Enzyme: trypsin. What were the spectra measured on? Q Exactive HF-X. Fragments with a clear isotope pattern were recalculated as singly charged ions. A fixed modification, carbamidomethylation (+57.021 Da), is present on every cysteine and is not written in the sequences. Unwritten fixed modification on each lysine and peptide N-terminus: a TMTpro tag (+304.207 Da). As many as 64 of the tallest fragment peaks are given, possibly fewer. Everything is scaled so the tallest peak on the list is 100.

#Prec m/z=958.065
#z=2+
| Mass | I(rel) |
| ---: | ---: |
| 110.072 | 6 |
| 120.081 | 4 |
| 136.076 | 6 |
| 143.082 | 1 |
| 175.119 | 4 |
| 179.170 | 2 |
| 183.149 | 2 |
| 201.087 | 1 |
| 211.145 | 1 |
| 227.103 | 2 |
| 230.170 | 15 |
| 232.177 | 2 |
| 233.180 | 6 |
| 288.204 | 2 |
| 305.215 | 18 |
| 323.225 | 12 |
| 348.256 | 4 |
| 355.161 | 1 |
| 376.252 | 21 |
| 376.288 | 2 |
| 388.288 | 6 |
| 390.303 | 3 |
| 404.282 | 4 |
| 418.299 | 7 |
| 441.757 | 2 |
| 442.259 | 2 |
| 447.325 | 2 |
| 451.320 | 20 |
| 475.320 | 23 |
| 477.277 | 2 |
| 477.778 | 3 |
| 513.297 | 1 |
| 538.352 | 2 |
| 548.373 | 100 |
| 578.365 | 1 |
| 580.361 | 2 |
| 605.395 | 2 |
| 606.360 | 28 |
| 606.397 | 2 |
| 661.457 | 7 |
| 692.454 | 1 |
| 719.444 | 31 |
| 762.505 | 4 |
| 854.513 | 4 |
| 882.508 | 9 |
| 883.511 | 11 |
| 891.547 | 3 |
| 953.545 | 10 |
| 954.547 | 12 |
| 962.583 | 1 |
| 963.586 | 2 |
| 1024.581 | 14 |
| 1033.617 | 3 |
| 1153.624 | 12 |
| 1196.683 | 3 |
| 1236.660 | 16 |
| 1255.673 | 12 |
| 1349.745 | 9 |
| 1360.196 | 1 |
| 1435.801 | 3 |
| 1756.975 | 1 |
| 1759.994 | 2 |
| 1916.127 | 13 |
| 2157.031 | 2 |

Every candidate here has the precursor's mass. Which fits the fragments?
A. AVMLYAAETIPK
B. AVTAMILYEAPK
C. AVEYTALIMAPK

Option A, AVMLYAAETIPK.

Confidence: confident
Assigned peaks: imm(Y) 136.076; AA internal 143.082; IP-CO internal 183.149; AE internal 201.087; IP internal 211.145; tag ion 305.215; a1 348.256; b1 376.252; a2 447.325; y1 451.320; b2 475.320; y2 548.373; a3 578.365; b3 606.360; y3 661.457; b4 719.444; y4 762.505; a5 854.513; b5 882.508; y5 891.547; b6 953.545; y6 962.583; y6 isotope 963.586; b7 1024.581; y7 1033.617; b8 1153.624; y8 1196.683; b9-H2O 1236.660; b10-H2O 1349.745